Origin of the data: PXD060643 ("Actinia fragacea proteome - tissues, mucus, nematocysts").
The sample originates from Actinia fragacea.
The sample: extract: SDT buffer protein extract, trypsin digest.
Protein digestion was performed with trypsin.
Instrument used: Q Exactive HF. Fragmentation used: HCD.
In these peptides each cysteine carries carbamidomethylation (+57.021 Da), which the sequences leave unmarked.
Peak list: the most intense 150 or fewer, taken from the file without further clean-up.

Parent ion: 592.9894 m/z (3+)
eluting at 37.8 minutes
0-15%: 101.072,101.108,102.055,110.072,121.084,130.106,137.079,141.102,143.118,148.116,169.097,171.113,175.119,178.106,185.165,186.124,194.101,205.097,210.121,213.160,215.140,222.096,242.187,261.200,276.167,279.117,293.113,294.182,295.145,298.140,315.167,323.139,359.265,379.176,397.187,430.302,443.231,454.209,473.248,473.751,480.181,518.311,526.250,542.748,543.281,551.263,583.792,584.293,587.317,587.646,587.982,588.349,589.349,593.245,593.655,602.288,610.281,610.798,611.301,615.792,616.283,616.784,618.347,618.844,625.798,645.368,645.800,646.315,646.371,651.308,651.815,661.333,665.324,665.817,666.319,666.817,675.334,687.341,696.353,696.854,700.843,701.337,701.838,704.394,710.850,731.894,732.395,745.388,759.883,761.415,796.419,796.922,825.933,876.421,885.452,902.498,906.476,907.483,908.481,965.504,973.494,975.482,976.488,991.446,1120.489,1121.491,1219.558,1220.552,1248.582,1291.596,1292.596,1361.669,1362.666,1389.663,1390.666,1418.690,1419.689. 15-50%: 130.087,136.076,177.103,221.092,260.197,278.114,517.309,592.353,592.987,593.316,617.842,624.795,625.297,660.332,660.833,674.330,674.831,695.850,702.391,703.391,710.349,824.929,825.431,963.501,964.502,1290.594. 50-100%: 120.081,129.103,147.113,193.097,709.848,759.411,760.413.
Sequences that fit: no confident match